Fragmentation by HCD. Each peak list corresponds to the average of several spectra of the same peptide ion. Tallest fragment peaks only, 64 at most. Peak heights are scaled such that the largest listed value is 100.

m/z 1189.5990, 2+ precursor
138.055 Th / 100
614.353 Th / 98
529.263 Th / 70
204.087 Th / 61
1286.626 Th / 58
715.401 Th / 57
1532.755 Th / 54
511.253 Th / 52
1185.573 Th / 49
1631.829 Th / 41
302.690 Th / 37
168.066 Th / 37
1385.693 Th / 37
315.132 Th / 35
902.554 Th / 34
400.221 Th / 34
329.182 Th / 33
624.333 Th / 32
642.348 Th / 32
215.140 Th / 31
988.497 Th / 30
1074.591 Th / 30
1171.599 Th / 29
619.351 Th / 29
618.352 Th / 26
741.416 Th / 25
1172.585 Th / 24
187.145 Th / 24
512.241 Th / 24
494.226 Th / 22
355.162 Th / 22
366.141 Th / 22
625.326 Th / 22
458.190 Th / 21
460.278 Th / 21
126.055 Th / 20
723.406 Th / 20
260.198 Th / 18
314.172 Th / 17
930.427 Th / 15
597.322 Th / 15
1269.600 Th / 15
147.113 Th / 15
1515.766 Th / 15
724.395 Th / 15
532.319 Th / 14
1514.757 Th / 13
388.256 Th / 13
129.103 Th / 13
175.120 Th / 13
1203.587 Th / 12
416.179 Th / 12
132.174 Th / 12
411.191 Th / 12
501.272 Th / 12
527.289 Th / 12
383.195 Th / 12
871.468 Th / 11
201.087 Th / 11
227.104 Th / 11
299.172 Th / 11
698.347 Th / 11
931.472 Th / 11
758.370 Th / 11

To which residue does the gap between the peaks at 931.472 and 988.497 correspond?
The distance between the peaks is 57.025, which fits the residue mass of glycine (G), 57.021.

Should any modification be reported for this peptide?
Yes, specifically carbamidomethylation on M10.

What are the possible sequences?
TLNAEIVFVM[Carbamidomethyl]SQGTDTPEQLK
Certainty: 99%
Other contenders: none found

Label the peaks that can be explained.
y1-H2O: 129.103
y1: 147.113
a2: 187.145
internal AE: 201.087
b2: 215.140
internal PE: 227.104
y2: 260.198
internal LNA: 299.172
internal AEI: 314.172
internal NAE: 315.132
b3: 329.182
internal PEQ: 355.162
b4-NH3: 383.195
y3: 388.256
b4: 400.221
a5: 501.272
b5-H2O: 511.253
b5-NH3: 512.241
b5: 529.263
y5-NH3: 597.322
y5: 614.353
b6-H2O: 624.333
b6-NH3: 625.326
b6: 642.348
y6: 715.401
b7-H2O: 723.406
b7-NH3: 724.395
b7: 741.416
y8: 931.472
y9: 988.497
y11-H2O: 1185.573
y11: 1203.587

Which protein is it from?
Phosphate acetyltransferase (pta, P0A9M8), residues 129 to 149.

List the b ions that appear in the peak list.
b2, b3, b4, b5, b6 and b7.

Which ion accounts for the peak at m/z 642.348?
The peak at m/z 642.348 is the ion b6, which here means the first 6 residues (TLNAEI), charge 1+.

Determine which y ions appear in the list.
y1, y2, y3, y5, y6, y8, y9 and y11.